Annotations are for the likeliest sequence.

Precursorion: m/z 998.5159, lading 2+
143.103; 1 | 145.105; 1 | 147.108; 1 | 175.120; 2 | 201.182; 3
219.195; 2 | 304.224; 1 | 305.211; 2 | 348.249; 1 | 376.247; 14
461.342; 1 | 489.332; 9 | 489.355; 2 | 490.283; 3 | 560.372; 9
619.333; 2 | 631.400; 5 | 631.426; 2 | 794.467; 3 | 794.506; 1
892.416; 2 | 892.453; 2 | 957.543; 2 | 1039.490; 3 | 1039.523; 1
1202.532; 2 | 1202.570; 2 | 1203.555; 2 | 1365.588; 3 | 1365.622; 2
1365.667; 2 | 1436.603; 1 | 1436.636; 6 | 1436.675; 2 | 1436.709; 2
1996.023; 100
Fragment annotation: y1 at 175.120 | y4 at 490.283 | y5 at 619.333 | y8 at 892.416 | y9 at 1039.490 | y10 at 1202.532 | y11 at 1365.622 | y12 at 1436.636 | b1 at 376.247 | b2 at 489.332 | b3 at 560.372 | b4 at 631.400 | b5 at 794.467 | b6 at 957.543 | a1 at 348.249 | a2 at 461.342 | precursor at 1996.023 | whole tag at 305.211
Rank 1: [+304.2054]-ALAAYYFGSEEAMIR
Estimated confidence: firm, 99%
Competing matches: nothing close
PTMs: an iTRAQ 8-plex tag on the N-terminus; Chemical formula: C84[13C]7H138N21[15N]O26S; Calculated mass: 1995.0079 Da; Error: +4.7 ppm; Neutral mass: 1995.017 Da

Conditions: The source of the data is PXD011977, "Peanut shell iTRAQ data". The sample was prepared from Arachis hypogaea. Sample details: run type: fraction series; material: shell; extract: high-pH reversed-phase peptide fraction; itraq channels: mixed treatment conditions. Enzyme: trypsin. Instrument for these spectra: TripleTOF 5600.